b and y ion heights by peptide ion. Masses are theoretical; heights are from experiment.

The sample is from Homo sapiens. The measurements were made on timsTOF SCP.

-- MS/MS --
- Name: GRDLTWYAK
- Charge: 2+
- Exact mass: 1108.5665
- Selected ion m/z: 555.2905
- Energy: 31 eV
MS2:
218.15;10000 y2|381.21;6270 y3
442.24;6357 b4|543.29;7544 b5
567.29;5083 y4|668.34;6357 y5
729.37;6270 b6|781.42;4407 y6
892.43;5337 b7|963.47;3645 b8

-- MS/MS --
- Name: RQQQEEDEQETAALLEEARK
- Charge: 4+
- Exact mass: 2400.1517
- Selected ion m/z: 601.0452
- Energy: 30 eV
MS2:
285.17;4971 b2|400.19;7573 b6^2+
413.23;4497 b3|465.27;6982 y8^2+
500.79;4912 y9^2+|503.29;4497 y4
541.28;4675 b4|551.32;10000 y10^2+
615.84;5801 y11^2+|632.34;3550 y5
650.77;6982 b10^2+|670.33;5444 b5
679.87;6392 y12^2+|745.42;3787 y6
799.37;4380 b6|801.90;4912 y14^2+
866.42;5029 y15^2+|929.54;6035 y8
1000.58;4143 y9|1043.44;5088 b8

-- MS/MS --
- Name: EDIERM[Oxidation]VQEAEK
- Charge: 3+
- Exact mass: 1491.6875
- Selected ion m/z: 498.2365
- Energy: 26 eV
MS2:
276.16;4341 y2|347.19;4148 y3
425.70;4807 y7^2+|476.24;5464 y4
503.75;4380 y8^2+|509.24;3489 b8^2+
568.27;10000 y9^2+|573.76;4458 b9^2+
604.29;7441 y5|624.82;5503 y10^2+
643.30;1976 b5|682.33;4419 y11^2+
703.36;4534 y6|790.34;2637 b6

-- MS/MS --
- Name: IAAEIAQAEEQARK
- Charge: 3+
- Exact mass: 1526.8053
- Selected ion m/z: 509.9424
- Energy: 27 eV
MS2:
385.21;2153 b4|416.22;4885 y7^2+
498.29;2153 b5|502.31;3462 y4
515.77;4077 y9^2+|572.31;5117 y10^2+
631.35;346 y5|636.83;3000 y11^2+
672.35;10000 y12^2+|707.87;3655 y13^2+
760.39;2153 y6|831.43;3347 y7
959.49;1384 y8|1030.53;807 y9

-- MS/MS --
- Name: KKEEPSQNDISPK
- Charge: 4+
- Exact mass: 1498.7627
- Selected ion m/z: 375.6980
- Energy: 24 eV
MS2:
244.17;5190 y2|257.20;3838 b2
331.20;7354 y3|350.19;7026 b6^2+
386.24;5786 b3|444.28;1189 y4
471.24;10000 b8^2+|515.28;3352 b4
528.75;6431 b9^2+|559.31;2920 y5
612.34;4434 b5|673.35;4109 y6

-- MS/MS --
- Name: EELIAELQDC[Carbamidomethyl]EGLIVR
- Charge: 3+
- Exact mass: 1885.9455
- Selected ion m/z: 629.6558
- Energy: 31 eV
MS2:
372.18;6431 b3|387.27;6167 y3
423.73;7080 y7^2+|485.26;4741 b4
556.30;4417 b5|557.38;6299 y5
601.81;10000 y10^2+|685.34;3831 b6
686.42;2922 y6|798.42;5713 b7
846.45;8311 y7|961.48;6299 y8

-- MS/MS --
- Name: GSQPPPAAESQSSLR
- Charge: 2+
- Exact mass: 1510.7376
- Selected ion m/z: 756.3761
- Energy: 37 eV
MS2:
370.17;7480 b4|467.22;8237 b5
590.33;1932 y5|877.44;7310 y8
1045.53;4707 y10|1142.58;4202 y11
1239.63;10000 y12

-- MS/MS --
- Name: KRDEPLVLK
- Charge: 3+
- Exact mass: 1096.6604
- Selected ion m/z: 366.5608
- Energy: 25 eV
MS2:
260.20;7344 y2|313.67;9302 b5^2+
359.27;6772 y3|370.21;10000 b6^2+
400.23;4050 b3|419.74;6328 b7^2+
472.35;7026 y4|529.27;6138 b4
569.40;570 y5|739.41;696 b6
838.48;5254 b7

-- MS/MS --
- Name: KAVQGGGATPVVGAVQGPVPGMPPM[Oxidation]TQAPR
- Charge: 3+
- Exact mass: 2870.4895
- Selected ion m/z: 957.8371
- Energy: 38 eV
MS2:
272.17;3726 y2|343.21;3689 y3
427.27;2661 b4|457.23;5815 y8^2+
471.27;2546 y4|484.29;4146 b5
522.75;4182 y9^2+|551.26;3499 y10^2+
561.82;6006 b13^2+|572.32;2357 y5
597.34;10000 b14^2+|598.33;3840 b7
599.79;8213 y11^2+|646.87;5210 b15^2+
649.32;6880 y12^2+|669.37;2357 b8
697.85;3650 y13^2+|710.90;4031 b16^2+
726.36;3423 y14^2+|739.41;5742 b17^2+
770.42;3003 b9|787.94;4829 b18^2+
790.39;5210 y15^2+|837.47;3423 b19^2+
839.92;3613 y16^2+|913.46;2244 y8
914.51;4944 b21^2+|953.49;3801 y19^2+
966.54;950 b11|980.03;4182 b22^2+
1065.61;4146 b12|1150.60;3347 b25^2+
1193.66;1825 b14|1198.57;3879 y11
1292.73;1331 b15|1394.69;1749 y13
1420.79;2966 b16|1451.71;3118 y14

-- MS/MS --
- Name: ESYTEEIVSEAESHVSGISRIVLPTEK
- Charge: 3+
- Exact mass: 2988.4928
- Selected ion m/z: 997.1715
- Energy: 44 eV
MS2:
380.15;6362 b3|474.26;7974 y4
481.19;5103 b4|587.34;2727 y5
610.24;10000 b5|650.39;7974 y12^2+
699.92;4265 y13^2+|739.28;3706 b6
768.45;7344 y14^2+|852.36;5522 b7
912.00;4407 y17^2+|951.43;4336 b8
1020.04;6016 y19^2+|1042.63;5312 y9
1069.58;7412 y20^2+|1126.12;5664 y21^2+
1258.63;4756 b23^2+

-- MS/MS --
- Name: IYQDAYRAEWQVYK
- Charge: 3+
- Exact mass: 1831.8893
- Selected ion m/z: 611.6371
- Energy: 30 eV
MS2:
277.15;1613 b2|310.18;5215 y2
405.21;5054 b3|409.24;3440 y3
455.72;6450 b7^2+|537.30;3872 y4
621.82;3279 y9^2+|657.34;8765 y10^2+
714.85;5806 y11^2+|778.88;7583 y12^2+
843.90;5645 b13^2+|860.41;10000 y13^2+
1424.66;2903 b11